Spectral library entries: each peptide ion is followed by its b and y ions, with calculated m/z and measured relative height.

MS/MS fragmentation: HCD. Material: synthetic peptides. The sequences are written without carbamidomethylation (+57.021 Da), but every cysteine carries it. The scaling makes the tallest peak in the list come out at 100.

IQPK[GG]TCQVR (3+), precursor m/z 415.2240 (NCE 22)
• 242.150|14 <b2>
• 402.246|1 <y3>
• 501.761|100 <y7++>
• 562.277|2 <y4>
• 565.790|1 <y8++>
• 663.324|3 <y5>

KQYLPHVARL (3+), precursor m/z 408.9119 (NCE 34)
• 132.102|1 <y1>
• 257.161|3 <b2>
• 288.203|4 <y2>
• 298.187|49 <y5++>
• 346.714|73 <y6++>
• 359.240|36 <y3>
• 384.214|3 <b6++>
• 403.256|4 <y7++>
• 420.224|7 <b3>
• 458.309|83 <y4>
• 484.787|1 <y8++>
• 533.308|12 <b4>
• 595.367|44 <y5>
• 630.361|5 <b5>
• 692.420|100 <y6>
• 805.504|13 <y7>
• 968.568|3 <y8>

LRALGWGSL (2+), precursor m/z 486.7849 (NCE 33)
• 132.102|69 <y1>
• 219.134|55 <y2>
• 270.192|7 <b2>
• 276.155|8 <y3>
• 341.230|4 <b3>
• 349.211|6 <b6++>
• 377.722|8 <b7++>
• 421.238|7 <b8++>
• 454.314|22 <b4>
• 511.335|35 <b5>
• 697.414|57 <b6>
• 754.436|100 <b7>
• 841.468|58 <b8>
• 859.478|6 <y8>

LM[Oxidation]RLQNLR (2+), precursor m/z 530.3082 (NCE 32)
• 175.119|6 <y1>
• 400.248|1 <y6++>
• 530.305|100 <y4>
• 643.389|2 <y5>

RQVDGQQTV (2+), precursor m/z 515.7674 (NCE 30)
• 118.086|24 <y1>
• 219.134|74 <y2>
• 285.167|21 <b2>
• 342.675|25 <b6++>
• 384.235|64 <b3>
• 406.704|21 <b7++>
• 457.228|60 <b8++>
• 499.262|29 <b4>
• 556.284|25 <b5>
• 684.342|86 <b6>
• 812.401|100 <b7>

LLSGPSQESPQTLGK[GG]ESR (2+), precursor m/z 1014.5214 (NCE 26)
• 175.119|5 <y1>
• 227.175|4 <b2>
• 262.151|12 <y2>
• 391.194|19 <y3>
• 555.314|5 <b6>
• 633.331|8 <y4>
• 683.372|10 <b7>
• 690.353|67 <y5>
• 803.437|17 <y6>
• 812.415|21 <b8>
• 829.411|39 <y14++>
• 857.921|49 <y15++>
• 899.447|23 <b9>
• 901.437|100 <y16++>
• 904.485|23 <y7>
• 957.979|20 <y17++>
• 996.500|8 <b10>
• 1032.543|6 <y8>
• 1124.558|5 <b11>
• 1129.596|89 <y9>
• 1216.628|62 <y10>
• 1225.606|5 <b12>
• 1338.690|11 <b13>
• 1345.671|35 <y11>
• 1473.729|7 <y12>
• 1637.849|7 <b15>
• 1657.814|7 <y14>
• 1766.892|4 <b16>

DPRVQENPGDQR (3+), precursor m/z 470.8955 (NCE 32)
• 175.119|5 <y1>
• 213.087|1 <b2>
• 286.643|51 <y5++>
• 298.661|8 <b5++>
• 303.178|80 <y2>
• 363.182|4 <b6++>
• 369.188|4 <b3>
• 418.204|8 <y3>
• 420.204|1 <b7++>
• 468.257|8 <b4>
• 475.226|37 <y4>
• 572.279|100 <y5>
• 596.315|9 <b5>
• 686.322|7 <y6>
• 725.358|20 <b6>
• 815.364|2 <y7>
• 839.401|5 <b7>

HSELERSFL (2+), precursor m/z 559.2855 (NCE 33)
• 132.102|3 <y1>
• 225.098|34 <b2>
• 279.170|2 <y2>
• 354.141|4 <b3>
• 376.688|4 <b6++>
• 420.204|4 <b7++>
• 467.225|3 <b4>
• 493.738|17 <b8++>
• 522.303|7 <y4>
• 596.267|2 <b5>
• 651.346|8 <y5>
• 764.430|20 <y6>
• 893.473|40 <y7>
• 980.505|100 <y8>

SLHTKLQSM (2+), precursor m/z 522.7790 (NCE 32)
• 150.058|32 <y1>
• 201.123|10 <b2>
• 237.090|44 <y2>
• 338.182|31 <b3>
• 340.708|1 <b6++>
• 365.149|7 <y3>
• 422.721|100 <y7++>
• 439.230|14 <b4>
• 448.253|7 <b8++>
• 478.233|8 <y4>
• 479.263|7 <y8++>
• 567.325|6 <b5>
• 606.328|14 <y5>
• 680.409|8 <b6>
• 707.376|34 <y6>
• 808.468|9 <b7>
• 844.435|26 <y7>
• 895.500|2 <b8>

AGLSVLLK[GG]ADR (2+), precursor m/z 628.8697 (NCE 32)
• 129.066|2 <b2>
• 175.119|14 <y1>
• 242.150|13 <b3>
• 290.146|7 <y2>
• 329.182|13 <b4>
• 358.706|2 <y5++>
• 361.183|21 <y3>
• 415.248|9 <y6++>
• 428.250|7 <b5>
• 464.782|3 <y7++>
• 508.298|4 <y8++>
• 541.334|4 <b6>
• 564.840|1 <y9++>
• 603.321|46 <y4>
• 654.419|1 <b7>
• 716.405|70 <y5>
• 829.489|100 <y6>
• 896.556|1 <b8>
• 928.557|34 <y7>
• 1015.589|45 <y8>
• 1128.674|1 <y9>